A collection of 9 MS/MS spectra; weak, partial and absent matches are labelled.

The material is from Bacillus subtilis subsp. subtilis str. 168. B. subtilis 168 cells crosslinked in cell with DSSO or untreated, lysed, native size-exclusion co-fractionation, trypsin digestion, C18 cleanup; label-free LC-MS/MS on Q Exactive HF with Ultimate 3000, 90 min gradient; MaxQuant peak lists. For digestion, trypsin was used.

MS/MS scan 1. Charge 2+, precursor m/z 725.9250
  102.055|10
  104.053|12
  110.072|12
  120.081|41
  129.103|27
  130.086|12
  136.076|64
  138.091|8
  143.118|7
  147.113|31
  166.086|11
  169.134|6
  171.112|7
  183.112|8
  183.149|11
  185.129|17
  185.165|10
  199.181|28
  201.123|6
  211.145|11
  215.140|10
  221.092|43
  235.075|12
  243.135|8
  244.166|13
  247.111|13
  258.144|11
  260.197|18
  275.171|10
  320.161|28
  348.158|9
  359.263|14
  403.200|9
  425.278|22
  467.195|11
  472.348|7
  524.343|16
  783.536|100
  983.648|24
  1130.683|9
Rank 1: unassigned

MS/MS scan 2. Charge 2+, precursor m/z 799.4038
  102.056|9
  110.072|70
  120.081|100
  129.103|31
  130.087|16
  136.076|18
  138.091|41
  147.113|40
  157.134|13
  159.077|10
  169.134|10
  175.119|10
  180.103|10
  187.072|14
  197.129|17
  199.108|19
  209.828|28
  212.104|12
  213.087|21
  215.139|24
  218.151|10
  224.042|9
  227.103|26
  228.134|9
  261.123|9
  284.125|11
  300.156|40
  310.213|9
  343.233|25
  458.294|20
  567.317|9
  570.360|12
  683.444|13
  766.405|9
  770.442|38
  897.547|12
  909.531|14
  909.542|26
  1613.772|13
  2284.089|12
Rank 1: not identified

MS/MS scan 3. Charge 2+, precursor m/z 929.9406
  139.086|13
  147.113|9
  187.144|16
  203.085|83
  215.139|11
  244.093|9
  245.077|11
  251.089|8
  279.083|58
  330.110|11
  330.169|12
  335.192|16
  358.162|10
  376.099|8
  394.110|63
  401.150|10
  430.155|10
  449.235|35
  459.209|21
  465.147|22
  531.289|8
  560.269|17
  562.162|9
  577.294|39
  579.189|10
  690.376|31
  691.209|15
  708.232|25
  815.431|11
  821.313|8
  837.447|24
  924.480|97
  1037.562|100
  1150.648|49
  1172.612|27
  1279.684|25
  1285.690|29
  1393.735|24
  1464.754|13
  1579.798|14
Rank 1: no peptide assigned

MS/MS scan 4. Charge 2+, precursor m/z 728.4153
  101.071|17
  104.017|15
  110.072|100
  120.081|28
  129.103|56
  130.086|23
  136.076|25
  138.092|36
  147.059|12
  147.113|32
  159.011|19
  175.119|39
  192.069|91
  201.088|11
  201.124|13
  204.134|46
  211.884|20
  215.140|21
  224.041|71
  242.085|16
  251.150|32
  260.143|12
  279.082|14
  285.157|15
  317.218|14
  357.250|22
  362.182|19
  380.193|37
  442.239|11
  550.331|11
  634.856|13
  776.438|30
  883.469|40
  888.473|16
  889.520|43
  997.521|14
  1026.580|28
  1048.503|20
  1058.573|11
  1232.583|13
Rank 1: no reliable match

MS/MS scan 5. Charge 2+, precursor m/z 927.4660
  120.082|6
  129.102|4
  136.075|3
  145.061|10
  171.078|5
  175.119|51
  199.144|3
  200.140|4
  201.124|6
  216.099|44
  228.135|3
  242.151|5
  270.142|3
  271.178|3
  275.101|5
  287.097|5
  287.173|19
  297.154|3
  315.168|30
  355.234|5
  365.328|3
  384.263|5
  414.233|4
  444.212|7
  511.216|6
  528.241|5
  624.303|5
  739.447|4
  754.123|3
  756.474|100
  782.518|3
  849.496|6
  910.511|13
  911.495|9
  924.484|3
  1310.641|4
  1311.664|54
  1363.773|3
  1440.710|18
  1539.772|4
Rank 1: not identified

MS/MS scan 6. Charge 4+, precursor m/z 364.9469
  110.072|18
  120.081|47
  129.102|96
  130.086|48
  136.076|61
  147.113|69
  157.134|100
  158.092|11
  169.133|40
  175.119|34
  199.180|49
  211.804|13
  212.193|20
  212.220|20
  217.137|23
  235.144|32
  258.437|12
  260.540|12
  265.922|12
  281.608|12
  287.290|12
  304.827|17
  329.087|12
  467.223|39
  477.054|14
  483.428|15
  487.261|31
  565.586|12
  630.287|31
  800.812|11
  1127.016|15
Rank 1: no peptide assigned

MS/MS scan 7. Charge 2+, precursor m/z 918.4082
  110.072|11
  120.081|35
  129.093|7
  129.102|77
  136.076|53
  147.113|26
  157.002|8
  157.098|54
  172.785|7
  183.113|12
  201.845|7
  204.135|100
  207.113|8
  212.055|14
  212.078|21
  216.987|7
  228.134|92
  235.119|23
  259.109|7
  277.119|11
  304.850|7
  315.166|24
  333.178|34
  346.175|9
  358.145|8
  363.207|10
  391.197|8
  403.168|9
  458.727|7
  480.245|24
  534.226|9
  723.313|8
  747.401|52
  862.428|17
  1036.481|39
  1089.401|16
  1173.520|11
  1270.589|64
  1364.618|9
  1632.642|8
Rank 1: no confident match

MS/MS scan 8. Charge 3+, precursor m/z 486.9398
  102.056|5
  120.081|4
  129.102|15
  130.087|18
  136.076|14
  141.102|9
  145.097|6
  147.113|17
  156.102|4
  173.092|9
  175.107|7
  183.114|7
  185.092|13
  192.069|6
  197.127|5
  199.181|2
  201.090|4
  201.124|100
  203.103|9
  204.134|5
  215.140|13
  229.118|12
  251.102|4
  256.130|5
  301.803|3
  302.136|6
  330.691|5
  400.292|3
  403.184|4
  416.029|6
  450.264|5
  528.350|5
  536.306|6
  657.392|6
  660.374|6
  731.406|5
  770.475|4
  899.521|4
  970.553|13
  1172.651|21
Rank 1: unidentified

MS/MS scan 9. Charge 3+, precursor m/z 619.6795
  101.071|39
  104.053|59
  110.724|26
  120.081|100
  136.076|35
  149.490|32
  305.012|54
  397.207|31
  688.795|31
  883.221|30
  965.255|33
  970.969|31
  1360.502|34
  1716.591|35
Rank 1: TYNKVGRTISLGIGYSK (45%)
Peaks accounted for:
136.076: imm Y
397.207: y3